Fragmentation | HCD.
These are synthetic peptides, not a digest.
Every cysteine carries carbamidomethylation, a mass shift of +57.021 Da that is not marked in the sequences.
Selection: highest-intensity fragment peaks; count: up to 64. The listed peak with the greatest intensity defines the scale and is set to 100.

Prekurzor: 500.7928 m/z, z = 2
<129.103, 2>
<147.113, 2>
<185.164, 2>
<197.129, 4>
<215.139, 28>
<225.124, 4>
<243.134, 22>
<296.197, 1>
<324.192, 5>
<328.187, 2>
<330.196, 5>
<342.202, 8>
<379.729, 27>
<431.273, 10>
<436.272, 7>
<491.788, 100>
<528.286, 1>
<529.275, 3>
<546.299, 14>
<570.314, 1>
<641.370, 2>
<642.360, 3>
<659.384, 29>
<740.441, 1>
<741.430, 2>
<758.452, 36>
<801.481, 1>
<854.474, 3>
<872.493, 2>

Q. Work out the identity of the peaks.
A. 147.113 (y1 +K), 431.273 (y3 +RQ), 546.299 (y4 +D), 659.384 (y5 +I), 330.196 (y5^2), 758.452 (y6 +V), 379.729 (y6^2), 436.272 (y7^2 +I), 243.134 (b2 +EI), 342.202 (b3 +V), 570.314 (b5 +ID), 854.474 (b7 +RQ), 129.103 (y1-H2O), 528.286 (y4-H2O), 529.275 (y4-NH3), 641.370 (y5-H2O), 642.360 (y5-NH3), 740.441 (y6-H2O), 741.430 (y6-NH3), 225.124 (b2-H2O), 324.192 (b3-H2O), 215.139 (a2), 491.788 (precursor-H2O^2), 328.187 (internal VID)

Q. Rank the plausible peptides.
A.
- EIVIDRQK [99%]